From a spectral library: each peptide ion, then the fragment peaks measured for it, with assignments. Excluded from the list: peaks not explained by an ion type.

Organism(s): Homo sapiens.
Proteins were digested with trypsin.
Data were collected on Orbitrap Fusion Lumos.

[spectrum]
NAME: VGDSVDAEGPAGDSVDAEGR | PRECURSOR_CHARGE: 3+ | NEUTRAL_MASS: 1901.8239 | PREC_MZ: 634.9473
m/e	Int.	Ion
157.097	0.055	b2
175.119	0.107	y1
187.072	0.059	internal DA
203.066	0.040	internal DS
226.118	0.086	internal GPA
232.140	0.153	y2
242.077	0.068	internal GDS-H2O
260.088	0.059	internal GDS
272.126	0.072	b3
341.146	0.159	b4-H2O
359.157	0.092	b4
361.182	0.095	y3
432.220	0.397	y4
528.235	0.063	y11-H2O++
537.243	0.132	y11++
547.247	1.000	y5
573.251	0.055	b6
626.270	0.044	b7-H2O
644.288	0.069	b7
646.313	0.257	y6
733.345	0.329	y7
755.323	0.055	b8-H2O
773.327	0.066	b8
812.343	0.150	b9-H2O
830.351	0.269	b9
848.370	0.187	y8
887.381	0.106	y9-H2O
905.391	0.494	y9
958.413	0.064	y10-H2O
976.426	0.219	y10
1055.462	0.059	b12
1073.475	0.114	y11
1239.501	0.089	b14-H2O
ID confidence: confident

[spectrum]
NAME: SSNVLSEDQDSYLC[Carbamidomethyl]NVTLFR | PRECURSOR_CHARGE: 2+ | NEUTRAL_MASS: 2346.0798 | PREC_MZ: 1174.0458
m/e	Int.	Ion
175.072	0.054	b2
175.119	0.304	y1
186.123	0.173	internal NV-CO
201.123	0.055	internal LS
202.083	0.053	internal SN
214.118	0.068	internal NV
261.119	0.147	a3
271.102	0.096	b3-H2O
289.114	0.625	b3
301.150	0.074	internal SNV
322.187	0.382	y2
327.203	0.073	internal NVL
360.188	0.626	a4
370.172	0.080	b4-H2O
388.183	1.000	b4
435.271	0.322	y3
473.272	0.135	a5
483.256	0.082	b5-H2O
501.268	0.251	b5
536.319	0.671	y4
570.289	0.095	b6-H2O
588.299	0.085	b6
635.388	0.189	y5
749.431	0.365	y6
909.460	0.794	y7
1022.542	0.553	y8
1185.607	0.397	y9
1272.636	0.772	y10
1369.654	0.083	y11-H2O
1387.666	0.624	y11
1498.703	0.154	y12-NH3
1515.724	0.422	y12
1613.738	0.092	y13-NH3
1630.747	0.626	y13
1741.769	0.078	y14-H2O
1759.796	0.329	y14
1760.794	0.471	y14 iso1
1828.801	0.120	y15-H2O
1846.825	0.987	y15
1959.902	0.362	y16
1960.911	0.594	y16 iso1
ID confidence: confident